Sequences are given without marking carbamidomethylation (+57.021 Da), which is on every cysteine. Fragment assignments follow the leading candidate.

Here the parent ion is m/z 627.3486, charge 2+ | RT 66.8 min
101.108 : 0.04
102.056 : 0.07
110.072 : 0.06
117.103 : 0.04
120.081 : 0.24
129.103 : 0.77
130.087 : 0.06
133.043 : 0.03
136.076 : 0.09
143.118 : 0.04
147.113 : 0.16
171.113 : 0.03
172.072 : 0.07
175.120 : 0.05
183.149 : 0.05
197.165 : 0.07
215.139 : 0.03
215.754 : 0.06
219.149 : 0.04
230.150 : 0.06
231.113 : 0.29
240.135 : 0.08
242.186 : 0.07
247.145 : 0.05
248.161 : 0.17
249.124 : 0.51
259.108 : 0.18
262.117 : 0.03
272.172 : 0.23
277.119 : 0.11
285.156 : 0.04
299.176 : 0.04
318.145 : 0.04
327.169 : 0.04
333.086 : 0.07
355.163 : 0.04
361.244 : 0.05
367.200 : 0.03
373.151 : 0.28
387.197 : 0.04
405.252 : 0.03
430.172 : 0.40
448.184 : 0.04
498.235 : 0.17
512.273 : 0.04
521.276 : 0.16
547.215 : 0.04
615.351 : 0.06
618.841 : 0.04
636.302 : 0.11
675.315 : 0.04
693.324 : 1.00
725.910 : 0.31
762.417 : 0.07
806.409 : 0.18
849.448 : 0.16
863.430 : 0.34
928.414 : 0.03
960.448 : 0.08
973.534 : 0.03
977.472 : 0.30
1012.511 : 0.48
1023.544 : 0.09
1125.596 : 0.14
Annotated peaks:
- 175.120: y1
- 272.172: y2
- 615.351: y5
- 762.417: y6
- 849.448: y7
- 1012.511: y8
- 1125.596: y9
- 242.186: b2
- 405.252: b3
- 101.108: a1
- 618.841: p-NH3(2+)
- 102.056: immonium E
- 120.081: immonium F
- 136.076: immonium Y
Call: KIYSFTLEPR [very high]
Precursor error: +0.9 ppm
Intensity explained: 20%
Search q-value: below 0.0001

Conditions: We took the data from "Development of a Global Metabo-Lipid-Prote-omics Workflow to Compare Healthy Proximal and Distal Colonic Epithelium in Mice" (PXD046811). Taxon: Mus musculus. Sample conditions: genotype: wild type; health: healthy. Cleaved with trypsin. Recorded with HCD fragmentation (instrument: Q Exactive HF-X).